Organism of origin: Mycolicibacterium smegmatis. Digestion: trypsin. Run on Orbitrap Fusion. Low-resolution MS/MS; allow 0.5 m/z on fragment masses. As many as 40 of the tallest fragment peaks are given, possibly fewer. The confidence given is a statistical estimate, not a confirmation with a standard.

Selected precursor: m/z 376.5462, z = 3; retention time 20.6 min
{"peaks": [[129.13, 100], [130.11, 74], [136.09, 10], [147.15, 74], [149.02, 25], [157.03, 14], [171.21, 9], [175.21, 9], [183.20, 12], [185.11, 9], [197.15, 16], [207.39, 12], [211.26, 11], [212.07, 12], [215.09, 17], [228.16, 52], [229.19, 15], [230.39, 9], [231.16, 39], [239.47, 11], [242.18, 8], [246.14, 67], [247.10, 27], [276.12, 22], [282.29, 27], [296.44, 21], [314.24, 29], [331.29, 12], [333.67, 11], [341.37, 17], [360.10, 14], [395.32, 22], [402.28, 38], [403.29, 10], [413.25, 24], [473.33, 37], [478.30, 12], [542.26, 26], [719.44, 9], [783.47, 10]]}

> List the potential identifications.
M[+15.9949]KHEIAGVVK [high, 99%]

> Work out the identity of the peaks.
147.15 (y1+); 246.14 (y2+); 402.28 (y4+); 473.33 (y5+); 276.12 (b2+); 413.25 (b3+); 207.39 (b3++); 542.26 (b4+); 783.47 (b7+); 129.13 (y1-H2O+); 228.16 (y2-H2O+); 403.29 (y4+ M+1)

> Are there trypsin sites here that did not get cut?
1, after K2.